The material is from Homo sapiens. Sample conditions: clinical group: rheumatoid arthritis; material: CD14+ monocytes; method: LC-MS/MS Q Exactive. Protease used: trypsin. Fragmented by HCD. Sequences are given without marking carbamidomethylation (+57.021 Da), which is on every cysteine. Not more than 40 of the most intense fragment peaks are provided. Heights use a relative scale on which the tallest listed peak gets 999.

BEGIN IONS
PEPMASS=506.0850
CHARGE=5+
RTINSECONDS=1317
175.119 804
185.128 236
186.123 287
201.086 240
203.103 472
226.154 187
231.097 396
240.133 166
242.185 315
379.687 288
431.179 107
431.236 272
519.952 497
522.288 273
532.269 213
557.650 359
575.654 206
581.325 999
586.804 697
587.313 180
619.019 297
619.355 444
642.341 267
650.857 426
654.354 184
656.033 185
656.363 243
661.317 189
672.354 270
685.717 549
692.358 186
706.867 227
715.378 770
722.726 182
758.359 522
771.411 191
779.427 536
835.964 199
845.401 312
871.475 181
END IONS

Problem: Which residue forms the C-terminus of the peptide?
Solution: Arginine, written R.

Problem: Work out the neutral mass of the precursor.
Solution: Multiplying (m/z − 1.00728) by 5 gives a neutral mass of 2525.389 Da.

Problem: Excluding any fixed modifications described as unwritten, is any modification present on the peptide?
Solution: No.

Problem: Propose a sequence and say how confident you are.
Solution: LKTEAEIALKEKEAENERLRR
Estimated confidence: 99%

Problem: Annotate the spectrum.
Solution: 175.119 y1; 185.128 internal IA; 201.086 internal EA; 203.103 internal TE-CO; 231.097 internal TE; 242.185 b2; 431.179 internal TEAE; 519.952 y12+++; 522.288 y8++; 557.650 y13+++; 581.325 y14+++; 586.804 y9++; 619.019 y15+++; 619.355 y15+++ isotope; 642.341 y10-NH3++; 650.857 y10++; 672.354 b6; 685.717 y17+++; 706.867 y11-NH3++; 715.378 y11++; 779.427 y12++; 835.964 y13++; 871.475 y14++

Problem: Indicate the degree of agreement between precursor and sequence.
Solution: Calculated m/z: 506.0858; error: -1.6 ppm.

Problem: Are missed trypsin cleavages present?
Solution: After K2, K10, K12, R18 and R20; 5 in total.

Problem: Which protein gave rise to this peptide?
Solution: Plectin (PLEC, Q15149), residues 1985 to 2005.